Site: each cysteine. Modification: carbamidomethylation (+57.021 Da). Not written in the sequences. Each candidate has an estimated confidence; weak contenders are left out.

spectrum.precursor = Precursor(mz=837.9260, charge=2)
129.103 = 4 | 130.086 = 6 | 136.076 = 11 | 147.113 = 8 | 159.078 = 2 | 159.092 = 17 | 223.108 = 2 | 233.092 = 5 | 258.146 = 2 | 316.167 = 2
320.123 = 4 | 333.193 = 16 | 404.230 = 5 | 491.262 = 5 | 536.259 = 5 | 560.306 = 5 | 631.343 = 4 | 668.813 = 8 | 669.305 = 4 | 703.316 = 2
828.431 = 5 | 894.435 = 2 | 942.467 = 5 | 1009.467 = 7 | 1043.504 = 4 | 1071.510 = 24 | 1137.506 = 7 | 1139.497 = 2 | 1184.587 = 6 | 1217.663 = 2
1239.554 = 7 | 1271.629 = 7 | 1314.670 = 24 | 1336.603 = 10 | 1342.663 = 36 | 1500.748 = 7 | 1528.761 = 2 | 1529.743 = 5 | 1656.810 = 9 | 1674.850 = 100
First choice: ARLEETQNELSAWK
Match probability: 99%
Modified residues: none
Chemical formula: C72H115N21O25
Share of listed intensity explained: 70%
Cleavages seen: 7 of 13
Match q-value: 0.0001
Measured neutral mass: 1673.837 Da
Order not fixed by the main ion series: A1-Q7
Annotated peaks:
129.103 = 4 (y1-H2O) | 130.086 = 6 (y1-NH3) | 136.076 = 11 (?) | 147.113 = 8 (y1) | 159.078 = 2 (?) | 159.092 = 17 (immonium W) | 223.108 = 2 (?) | 233.092 = 5 (?) | 258.146 = 2 (?) | 316.167 = 2 (y2-NH3)
320.123 = 4 (?) | 333.193 = 16 (y2) | 404.230 = 5 (y3) | 491.262 = 5 (y4) | 536.259 = 5 (b9^2) | 560.306 = 5 (?) | 631.343 = 4 (?) | 668.813 = 8 (?) | 669.305 = 4 (?) | 703.316 = 2 (?)
828.431 = 5 (b7) | 894.435 = 2 (?) | 942.467 = 5 (b8) | 1009.467 = 7 (?) | 1043.504 = 4 (?) | 1071.510 = 24 (b9) | 1137.506 = 7 (?) | 1139.497 = 2 (?) | 1184.587 = 6 (b10) | 1217.663 = 2 (?)
1239.554 = 7 (?) | 1271.629 = 7 (b11) | 1314.670 = 24 (a12) | 1336.603 = 10 (?) | 1342.663 = 36 (b12) | 1500.748 = 7 (?) | 1528.761 = 2 (?) | 1529.743 = 5 (?) | 1656.810 = 9 (?) | 1674.850 = 100 (parent)

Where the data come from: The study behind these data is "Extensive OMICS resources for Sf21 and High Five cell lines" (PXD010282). Organisms in this study: Spodoptera frugiperda and Trichoplusia ni. Sample conditions: strain: High Five; material: cells; extract: tryptic peptides, high pH reversed-phase prefractionated; method: MaxQuant Andromeda peak list, HCD FTMS. Digestion of the proteins employed trypsin. Fragment peaks have been charge-reduced to 1+ wherever their charge could be determined.